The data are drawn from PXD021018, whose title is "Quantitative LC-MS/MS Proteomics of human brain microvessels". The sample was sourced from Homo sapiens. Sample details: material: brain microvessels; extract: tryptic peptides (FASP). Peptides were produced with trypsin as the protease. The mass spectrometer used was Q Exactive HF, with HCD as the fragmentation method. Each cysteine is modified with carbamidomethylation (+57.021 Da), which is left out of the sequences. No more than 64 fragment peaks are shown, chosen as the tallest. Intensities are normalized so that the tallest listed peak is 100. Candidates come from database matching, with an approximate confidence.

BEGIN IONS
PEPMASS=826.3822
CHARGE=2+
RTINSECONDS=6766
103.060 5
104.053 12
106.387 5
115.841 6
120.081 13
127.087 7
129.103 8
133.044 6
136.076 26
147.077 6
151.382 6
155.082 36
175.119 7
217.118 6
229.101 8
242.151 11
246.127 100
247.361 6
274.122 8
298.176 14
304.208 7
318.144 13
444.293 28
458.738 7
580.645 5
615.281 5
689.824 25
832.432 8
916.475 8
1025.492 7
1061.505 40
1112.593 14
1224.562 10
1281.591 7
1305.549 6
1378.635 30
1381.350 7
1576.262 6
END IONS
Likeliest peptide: CLPGYGGDLCDVGLR, 0.99
Molecular formula: C69H110N20O23S2; Intensity explained: 67%; Source protein: Brevican core protein (BCAN, Q96GW7); Position in protein: 672-686; Species: Homo sapiens; Cleavage: one end was not made by the enzyme
Annotation:
246.127  a2
1061.505  y10
155.082  internal PG
1378.635  y13
444.293  y4
136.076  imm(Y)
689.824  y13^2
318.144  internal PGY
1224.562  y11
832.432  y7
274.122  b2
127.087  internal PG-28
175.119  y1
1281.591  y12
133.044  a1